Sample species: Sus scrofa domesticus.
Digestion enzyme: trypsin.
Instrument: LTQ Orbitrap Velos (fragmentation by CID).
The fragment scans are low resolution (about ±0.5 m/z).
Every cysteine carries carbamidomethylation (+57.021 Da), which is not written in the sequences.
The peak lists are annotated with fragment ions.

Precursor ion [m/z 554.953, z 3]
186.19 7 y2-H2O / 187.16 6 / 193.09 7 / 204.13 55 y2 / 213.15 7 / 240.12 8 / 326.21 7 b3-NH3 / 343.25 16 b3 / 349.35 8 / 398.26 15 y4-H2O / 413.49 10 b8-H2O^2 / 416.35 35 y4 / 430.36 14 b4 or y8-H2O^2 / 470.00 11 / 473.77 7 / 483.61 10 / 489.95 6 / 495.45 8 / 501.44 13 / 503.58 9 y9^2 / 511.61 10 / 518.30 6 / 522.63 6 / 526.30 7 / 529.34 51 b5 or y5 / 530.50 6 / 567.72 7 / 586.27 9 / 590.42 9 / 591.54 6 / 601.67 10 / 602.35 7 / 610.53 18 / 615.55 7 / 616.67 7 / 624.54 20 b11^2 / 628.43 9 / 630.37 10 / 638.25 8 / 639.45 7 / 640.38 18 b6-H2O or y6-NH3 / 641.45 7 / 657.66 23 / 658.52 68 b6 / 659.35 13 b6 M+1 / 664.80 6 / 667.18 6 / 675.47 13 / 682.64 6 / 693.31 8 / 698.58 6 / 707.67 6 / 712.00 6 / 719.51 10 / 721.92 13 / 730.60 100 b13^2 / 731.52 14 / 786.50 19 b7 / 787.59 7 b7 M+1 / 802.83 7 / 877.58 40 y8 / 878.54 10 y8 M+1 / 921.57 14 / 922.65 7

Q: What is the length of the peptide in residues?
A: It contains 15 residues.

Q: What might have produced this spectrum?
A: RADSVEKGYQLPDGK (confidence 99%)

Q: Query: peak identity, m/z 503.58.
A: The peak at m/z 503.58 is assigned to y9^2, which represents the last 9 residues (KGYQLPDGK), charge 2+.